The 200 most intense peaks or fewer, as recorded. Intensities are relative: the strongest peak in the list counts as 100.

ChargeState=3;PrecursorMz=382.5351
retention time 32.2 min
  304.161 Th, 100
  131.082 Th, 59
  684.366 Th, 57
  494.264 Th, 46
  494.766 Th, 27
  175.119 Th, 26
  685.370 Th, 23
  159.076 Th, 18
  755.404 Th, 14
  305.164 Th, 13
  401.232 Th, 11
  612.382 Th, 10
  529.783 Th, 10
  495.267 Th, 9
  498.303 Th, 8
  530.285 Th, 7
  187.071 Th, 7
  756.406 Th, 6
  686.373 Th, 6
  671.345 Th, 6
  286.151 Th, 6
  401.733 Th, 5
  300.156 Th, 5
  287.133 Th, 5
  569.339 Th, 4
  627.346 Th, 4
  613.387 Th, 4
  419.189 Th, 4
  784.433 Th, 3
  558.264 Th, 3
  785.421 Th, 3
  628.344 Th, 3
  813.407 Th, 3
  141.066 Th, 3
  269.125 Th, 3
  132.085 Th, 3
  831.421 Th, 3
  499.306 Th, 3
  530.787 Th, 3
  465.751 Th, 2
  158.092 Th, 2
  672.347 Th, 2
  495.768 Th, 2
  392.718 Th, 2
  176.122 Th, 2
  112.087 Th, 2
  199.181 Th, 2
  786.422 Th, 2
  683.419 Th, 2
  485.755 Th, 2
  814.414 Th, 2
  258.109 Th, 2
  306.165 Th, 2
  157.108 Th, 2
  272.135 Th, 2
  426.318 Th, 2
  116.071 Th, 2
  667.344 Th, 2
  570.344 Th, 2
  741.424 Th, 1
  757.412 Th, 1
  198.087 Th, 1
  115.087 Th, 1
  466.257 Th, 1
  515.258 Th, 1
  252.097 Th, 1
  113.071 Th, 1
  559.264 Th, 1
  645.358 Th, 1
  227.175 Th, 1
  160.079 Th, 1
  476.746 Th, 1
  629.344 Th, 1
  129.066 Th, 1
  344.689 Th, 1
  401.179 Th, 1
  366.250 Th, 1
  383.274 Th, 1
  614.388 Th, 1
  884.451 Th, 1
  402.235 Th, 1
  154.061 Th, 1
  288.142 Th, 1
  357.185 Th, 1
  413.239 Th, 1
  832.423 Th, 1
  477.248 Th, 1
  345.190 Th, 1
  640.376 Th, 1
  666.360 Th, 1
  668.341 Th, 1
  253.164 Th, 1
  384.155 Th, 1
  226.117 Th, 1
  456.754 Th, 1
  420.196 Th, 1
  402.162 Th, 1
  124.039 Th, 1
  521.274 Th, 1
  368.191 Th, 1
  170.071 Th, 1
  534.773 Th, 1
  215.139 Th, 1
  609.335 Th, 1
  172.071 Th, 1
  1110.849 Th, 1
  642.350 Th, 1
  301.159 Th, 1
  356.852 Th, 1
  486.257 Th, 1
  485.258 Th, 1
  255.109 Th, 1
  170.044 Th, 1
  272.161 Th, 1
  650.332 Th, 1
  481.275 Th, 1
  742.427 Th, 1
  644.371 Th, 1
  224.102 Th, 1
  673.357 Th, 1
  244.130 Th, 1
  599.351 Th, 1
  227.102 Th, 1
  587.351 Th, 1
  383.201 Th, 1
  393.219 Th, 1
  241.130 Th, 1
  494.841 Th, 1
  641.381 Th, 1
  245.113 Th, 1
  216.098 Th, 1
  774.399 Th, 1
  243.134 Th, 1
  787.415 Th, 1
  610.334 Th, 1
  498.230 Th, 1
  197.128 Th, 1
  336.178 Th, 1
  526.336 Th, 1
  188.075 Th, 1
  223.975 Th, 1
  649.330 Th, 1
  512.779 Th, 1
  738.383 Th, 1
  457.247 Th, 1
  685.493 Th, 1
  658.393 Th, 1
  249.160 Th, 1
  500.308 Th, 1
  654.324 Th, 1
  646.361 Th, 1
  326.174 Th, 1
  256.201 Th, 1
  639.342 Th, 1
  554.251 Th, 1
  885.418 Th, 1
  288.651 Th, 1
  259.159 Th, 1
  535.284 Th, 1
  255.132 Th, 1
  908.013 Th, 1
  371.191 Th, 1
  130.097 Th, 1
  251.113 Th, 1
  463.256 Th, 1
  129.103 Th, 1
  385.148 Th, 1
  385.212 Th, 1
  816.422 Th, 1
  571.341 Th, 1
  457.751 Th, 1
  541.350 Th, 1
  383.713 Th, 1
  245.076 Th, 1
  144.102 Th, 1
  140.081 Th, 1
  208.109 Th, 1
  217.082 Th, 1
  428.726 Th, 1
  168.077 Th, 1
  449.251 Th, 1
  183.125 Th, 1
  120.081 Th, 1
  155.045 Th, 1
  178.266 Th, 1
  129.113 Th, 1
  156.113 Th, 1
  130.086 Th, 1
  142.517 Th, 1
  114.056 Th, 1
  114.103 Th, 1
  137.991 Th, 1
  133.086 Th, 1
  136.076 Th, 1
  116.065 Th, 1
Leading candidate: SAGELLRDER - very high
Modifications: none
Molecular formula: C46H80N16O18
Precursor mass error: -0.2 ppm
Explained intensity: 68%
Cleavages seen: 8 of 9
Measured neutral mass: 1144.583 Da
Order taken from the database: L6-R7
Ion assignments:
m/z 112.087: imm. R-NH3
m/z 129.066: internal-AG
m/z 129.113: imm. R
m/z 131.082: a2
m/z 132.085: a2+i
m/z 141.066: b2-H2O
m/z 157.108: y1-H2O
m/z 158.092: y1-NH3
m/z 159.076: b2
m/z 160.079: b2+i
m/z 175.119: y1
m/z 176.122: y1+i
m/z 187.071: internal-GE
m/z 188.075: internal-GE+i
m/z 198.087: b3-H2O
m/z 199.181: internal-LL-CO
m/z 215.139: internal-EL-CO
m/z 216.098: b3
m/z 217.082: internal-DE-CO
m/z 227.175: internal-LL
m/z 243.134: internal-EL
m/z 245.076: internal-DE
m/z 258.109: internal-AGE
m/z 272.135: internal-RD
m/z 286.151: y2-H2O
m/z 287.133: y2-NH3
m/z 300.156: internal-GEL
m/z 301.159: internal-GEL+i
m/z 304.161: y2
m/z 305.164: y2+i
m/z 306.165: y2+2i
m/z 336.178: y5-NH3²⁺
m/z 344.689: y5²⁺
m/z 345.190: y5²⁺+i
m/z 371.191: internal-AGEL
m/z 383.274: internal-LLR
m/z 392.718: y6-NH3²⁺
m/z 393.219: y6-NH3²⁺+i
m/z 401.179: y3-H2O
m/z 401.232: y6²⁺
m/z 401.733: y6²⁺+i
m/z 402.162: y3-NH3
m/z 402.235: y6²⁺+2i
m/z 413.239: internal-GELL
m/z 419.189: y3
m/z 420.196: y3+i
m/z 465.751: y7²⁺
m/z 466.257: y7²⁺+i
m/z 485.258: y8-H2O²⁺
m/z 485.755: y8-NH3²⁺
m/z 486.257: y8-NH3²⁺+i
m/z 494.264: y8²⁺
m/z 494.766: y8²⁺+i
m/z 495.267: y8²⁺+2i
m/z 495.768: y8²⁺+3i
m/z 498.303: internal-LLRD
m/z 499.306: internal-LLRD+i
m/z 500.308: internal-LLRD+2i
m/z 521.274: y9-NH3²⁺
m/z 529.783: y9²⁺
m/z 530.285: y9²⁺+i
m/z 530.787: y9²⁺+2i
m/z 558.264: y4-NH3
m/z 559.264: y4-NH3+i
m/z 671.345: y5-NH3
m/z 672.347: y5-NH3+i
m/z 673.357: y5-NH3+2i
m/z 784.433: y6-NH3

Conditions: Biological source: Homo sapiens. Fragmentation mode: HCD.